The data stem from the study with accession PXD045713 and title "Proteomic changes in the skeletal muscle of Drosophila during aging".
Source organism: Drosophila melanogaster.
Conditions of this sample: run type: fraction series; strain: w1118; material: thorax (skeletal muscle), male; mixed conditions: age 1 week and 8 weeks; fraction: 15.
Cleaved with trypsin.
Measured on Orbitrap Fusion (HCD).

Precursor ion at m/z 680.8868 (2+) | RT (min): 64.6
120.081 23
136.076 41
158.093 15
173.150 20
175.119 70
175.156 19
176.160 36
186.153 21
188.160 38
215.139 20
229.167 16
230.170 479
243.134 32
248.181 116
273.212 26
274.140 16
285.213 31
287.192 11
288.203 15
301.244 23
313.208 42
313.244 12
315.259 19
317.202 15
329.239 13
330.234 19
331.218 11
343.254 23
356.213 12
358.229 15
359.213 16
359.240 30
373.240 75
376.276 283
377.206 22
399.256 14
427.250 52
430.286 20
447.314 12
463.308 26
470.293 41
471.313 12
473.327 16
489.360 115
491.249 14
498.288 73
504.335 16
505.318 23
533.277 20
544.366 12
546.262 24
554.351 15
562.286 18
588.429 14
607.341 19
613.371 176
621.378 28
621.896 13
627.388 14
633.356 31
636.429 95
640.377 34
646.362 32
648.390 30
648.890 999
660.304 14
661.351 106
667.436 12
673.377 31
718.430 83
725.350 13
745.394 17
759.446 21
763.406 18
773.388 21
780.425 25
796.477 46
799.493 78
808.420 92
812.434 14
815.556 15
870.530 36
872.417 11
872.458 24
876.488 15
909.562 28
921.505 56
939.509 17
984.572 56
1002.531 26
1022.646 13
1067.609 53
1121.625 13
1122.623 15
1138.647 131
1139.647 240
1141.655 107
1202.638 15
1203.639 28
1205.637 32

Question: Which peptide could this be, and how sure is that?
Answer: (+229.16)-M(+15.99)NAYFLK(+229.16), probability 0.99

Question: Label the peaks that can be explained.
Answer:
120.081: Imm-F
136.076: Imm-Y
230.170: tag ion
376.276: y1
377.206: b1
427.250: y5-NH3²⁺
489.360: y2
491.249: b2
498.288: b3-CH4SO
562.286: b3
636.429: y3
648.890: prec-CH4SO²⁺
661.351: b4-CH4SO
725.350: b4
799.493: y4
808.420: b5-CH4SO
870.530: y5
872.417: b5
921.505: b6-CH4SO
984.572: y6

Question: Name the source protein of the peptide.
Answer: Multifunctional fusion protein (P5CDh1, Q8T3P0), residues 181 to 187.

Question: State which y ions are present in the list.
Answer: y1, y2, y3, y4, y5 and y6.

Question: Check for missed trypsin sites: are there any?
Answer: The peptide contains none.

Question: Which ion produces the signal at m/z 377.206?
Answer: The m/z 377.206 peak is b1, meaning the first residue (M), charge 1+.